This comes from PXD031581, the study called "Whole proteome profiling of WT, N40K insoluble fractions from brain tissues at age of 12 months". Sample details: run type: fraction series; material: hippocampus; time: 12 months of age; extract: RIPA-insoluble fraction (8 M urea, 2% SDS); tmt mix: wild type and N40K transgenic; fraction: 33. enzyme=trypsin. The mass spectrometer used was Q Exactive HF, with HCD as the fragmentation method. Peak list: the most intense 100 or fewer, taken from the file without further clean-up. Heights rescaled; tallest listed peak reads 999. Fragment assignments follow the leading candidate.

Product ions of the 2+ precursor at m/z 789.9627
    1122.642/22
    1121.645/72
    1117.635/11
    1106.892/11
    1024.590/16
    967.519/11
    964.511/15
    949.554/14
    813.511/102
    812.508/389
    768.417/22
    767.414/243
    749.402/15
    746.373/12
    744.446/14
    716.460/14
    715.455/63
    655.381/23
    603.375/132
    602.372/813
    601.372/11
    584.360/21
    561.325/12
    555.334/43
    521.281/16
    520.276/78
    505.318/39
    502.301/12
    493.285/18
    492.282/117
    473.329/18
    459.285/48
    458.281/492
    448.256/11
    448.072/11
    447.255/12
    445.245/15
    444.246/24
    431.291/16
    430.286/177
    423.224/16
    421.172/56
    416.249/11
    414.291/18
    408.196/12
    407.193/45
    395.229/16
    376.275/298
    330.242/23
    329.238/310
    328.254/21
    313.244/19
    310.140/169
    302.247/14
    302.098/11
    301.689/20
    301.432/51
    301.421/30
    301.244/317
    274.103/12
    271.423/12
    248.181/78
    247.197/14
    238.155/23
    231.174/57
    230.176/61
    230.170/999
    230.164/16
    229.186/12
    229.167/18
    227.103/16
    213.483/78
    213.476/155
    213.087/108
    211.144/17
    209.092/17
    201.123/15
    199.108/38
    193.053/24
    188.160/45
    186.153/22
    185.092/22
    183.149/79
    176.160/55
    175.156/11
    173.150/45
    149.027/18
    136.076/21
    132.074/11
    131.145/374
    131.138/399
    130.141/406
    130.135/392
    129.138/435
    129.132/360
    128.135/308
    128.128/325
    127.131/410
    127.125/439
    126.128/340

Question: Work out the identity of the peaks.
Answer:
* 376.275 = y1 +K[TMT6plex]
* 505.318 = y2 +E
* 602.372 = y3 +P
* 715.455 = y4 +L
* 812.508 = y5 +P
* 1024.590 = y7 +PD
* 1121.645 = y8 +P
* 561.325 = y8++
* 329.238 = b1 +[TMT6plex]-V
* 458.281 = b2 +E
* 555.334 = b3 +P
* 767.414 = b5 +PD
* 584.360 = y3-H2O
* 749.402 = b5-H2O
* 301.244 = a1
* 430.286 = a2
* 183.149 = internal-PL-CO
* 185.092 = internal-PD-CO
* 199.108 = internal-EP-CO
* 209.092 = internal-EP-H2O
* 211.144 = internal-PL
* 213.087 = internal-PD
* 227.103 = internal-EP
* 310.140 = internal-PPD
* 407.193 = internal-PPDP
* 423.224 = internal-PDPL
* 520.276 = internal-PPDPL
* 230.170 = cleaved tag
* 126.128 = reporter ion
* 127.125 = reporter ion
* 127.131 = reporter ion
* 128.128 = reporter ion
* 128.135 = reporter ion
* 129.132 = reporter ion
* 129.138 = reporter ion
* 130.135 = reporter ion
* 130.141 = reporter ion
* 131.138 = reporter ion
* 131.145 = reporter ion
* 231.174 = cleaved tag 13C
* 330.242 = b1 13C
* 408.196 = internal-PPDP 13C
* 431.291 = a2 13C
* 459.285 = b2 13C
* 521.281 = internal-PPDPL 13C
* 603.375 = y3 13C
* 716.460 = y4 13C
* 768.417 = b5 13C
* 813.511 = y5 13C
* 1122.642 = y8 13C

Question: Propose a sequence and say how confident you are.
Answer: [TMT6plex]-VEPPDPLPEK[TMT6plex]
Reliability: near certain

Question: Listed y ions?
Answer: y1, y2, y3, y4, y5, y7 and y8.

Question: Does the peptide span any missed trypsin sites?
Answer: Count: 0.

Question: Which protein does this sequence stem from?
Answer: Pecanex-like protein 3 (Pcnx3, Q8VI59), residues 1031 to 1040.